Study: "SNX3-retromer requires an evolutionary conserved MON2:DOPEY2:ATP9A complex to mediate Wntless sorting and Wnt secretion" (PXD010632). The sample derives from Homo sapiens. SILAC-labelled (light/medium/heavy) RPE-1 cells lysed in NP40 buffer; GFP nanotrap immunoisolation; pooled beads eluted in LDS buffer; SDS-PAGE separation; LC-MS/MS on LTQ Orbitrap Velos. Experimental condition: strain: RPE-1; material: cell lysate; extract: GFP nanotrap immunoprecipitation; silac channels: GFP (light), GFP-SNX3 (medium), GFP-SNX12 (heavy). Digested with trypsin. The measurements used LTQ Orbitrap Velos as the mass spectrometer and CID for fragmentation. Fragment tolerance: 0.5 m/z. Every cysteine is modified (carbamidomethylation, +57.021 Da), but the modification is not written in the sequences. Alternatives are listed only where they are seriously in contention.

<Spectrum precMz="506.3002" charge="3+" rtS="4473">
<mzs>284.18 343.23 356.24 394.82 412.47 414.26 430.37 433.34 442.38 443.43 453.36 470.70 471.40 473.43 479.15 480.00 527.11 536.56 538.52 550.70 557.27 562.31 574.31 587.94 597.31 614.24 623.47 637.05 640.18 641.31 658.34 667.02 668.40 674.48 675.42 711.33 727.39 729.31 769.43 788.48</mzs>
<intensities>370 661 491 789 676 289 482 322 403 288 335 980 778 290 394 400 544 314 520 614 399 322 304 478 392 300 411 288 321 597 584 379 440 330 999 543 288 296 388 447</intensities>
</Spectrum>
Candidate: SGK[Label:13C(6)15N(2)]APILIATDVASR[Label:13C(6)15N(4)]
Estimated probability: 99%
Modified residues: a heavy SILAC label on K3 and a heavy SILAC label on R15
Protein: Probable ATP-dependent RNA helicase DDX17 (DDX17, Q92841)
Taxon: Homo sapiens
Residues whose order the peaks leave open: S1-I6
Assignments:
y3	343.23
b8^2	394.82
b9^2	430.37
y4	442.38
b11^2	538.52
y5	557.27
b6	562.31
b12^2	587.94
b13^2	623.47
y6	658.34
b14^2	667.02
b7	675.42
y7	729.31
b8	788.48